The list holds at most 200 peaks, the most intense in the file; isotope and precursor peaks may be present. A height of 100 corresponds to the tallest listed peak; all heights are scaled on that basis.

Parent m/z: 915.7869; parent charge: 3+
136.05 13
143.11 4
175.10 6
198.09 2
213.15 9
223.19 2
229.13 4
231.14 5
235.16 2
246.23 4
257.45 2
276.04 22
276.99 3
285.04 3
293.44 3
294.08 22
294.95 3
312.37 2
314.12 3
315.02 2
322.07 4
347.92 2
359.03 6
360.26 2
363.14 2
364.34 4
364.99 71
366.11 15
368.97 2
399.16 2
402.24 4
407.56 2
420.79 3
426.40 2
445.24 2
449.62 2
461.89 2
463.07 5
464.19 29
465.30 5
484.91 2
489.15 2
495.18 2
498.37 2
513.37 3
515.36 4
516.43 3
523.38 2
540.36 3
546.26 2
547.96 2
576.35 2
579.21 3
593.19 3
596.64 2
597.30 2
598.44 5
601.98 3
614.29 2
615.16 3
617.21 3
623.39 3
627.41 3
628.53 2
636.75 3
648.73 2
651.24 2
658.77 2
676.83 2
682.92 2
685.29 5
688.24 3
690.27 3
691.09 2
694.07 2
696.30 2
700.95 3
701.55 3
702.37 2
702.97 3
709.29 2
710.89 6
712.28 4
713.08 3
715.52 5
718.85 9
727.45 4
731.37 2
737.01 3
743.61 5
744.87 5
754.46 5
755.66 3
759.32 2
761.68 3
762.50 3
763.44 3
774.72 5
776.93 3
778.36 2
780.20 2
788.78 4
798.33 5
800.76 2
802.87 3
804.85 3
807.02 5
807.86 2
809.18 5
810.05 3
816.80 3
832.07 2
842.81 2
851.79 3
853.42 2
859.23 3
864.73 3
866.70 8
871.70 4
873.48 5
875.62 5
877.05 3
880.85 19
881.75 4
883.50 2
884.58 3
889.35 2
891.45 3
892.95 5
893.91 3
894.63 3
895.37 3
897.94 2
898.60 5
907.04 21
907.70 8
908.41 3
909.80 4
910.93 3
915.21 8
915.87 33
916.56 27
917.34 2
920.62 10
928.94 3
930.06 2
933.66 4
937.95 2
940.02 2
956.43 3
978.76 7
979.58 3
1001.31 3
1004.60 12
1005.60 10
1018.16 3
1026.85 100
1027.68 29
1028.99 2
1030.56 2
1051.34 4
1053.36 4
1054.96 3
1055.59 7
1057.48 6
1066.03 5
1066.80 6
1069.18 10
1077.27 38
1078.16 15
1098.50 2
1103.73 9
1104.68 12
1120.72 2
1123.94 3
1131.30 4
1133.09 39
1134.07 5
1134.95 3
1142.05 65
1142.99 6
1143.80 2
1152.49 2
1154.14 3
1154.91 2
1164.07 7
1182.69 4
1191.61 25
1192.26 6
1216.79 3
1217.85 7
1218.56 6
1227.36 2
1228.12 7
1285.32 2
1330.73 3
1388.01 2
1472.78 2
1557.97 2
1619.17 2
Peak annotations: 175.10 y1 +R, 873.48 y7, 1026.85 y17++, 1077.27 y18++ +T, 1142.05 y19++ +E, 294.08 b2 +(+43.01)-SY, 364.99 b3 +A, 464.19 b4 +V, 593.19 b5 +E, 1004.60 b9, 276.04 b2-H2O, 136.05 imm Y, 366.11 b3 isotope, 465.30 b4 isotope
Match: (+43.01)-SYAVETPVNEQVNLREENVQVER - probable, 90%
PTMs: carbamylation on the N-terminus
Chemical formula: C115H185N35O43
Calculated mass: 2744.3366 Da
Matched intensity: 33%
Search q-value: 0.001
Observed mass: 2744.339 Da
Residues whose order the peaks leave open: S1-Y2, P7-N9, E10-E16, E17-E22

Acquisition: The sample originates from Methylorubrum extorquens PA1. Experimental condition: strain: PA1; material: bacterial cells; setting: in planta (Arabidopsis thaliana phyllosphere). Cleaved with trypsin. These are HCD spectra acquired on Orbitrap Fusion. Fragment m/z values are accurate only to about 0.5.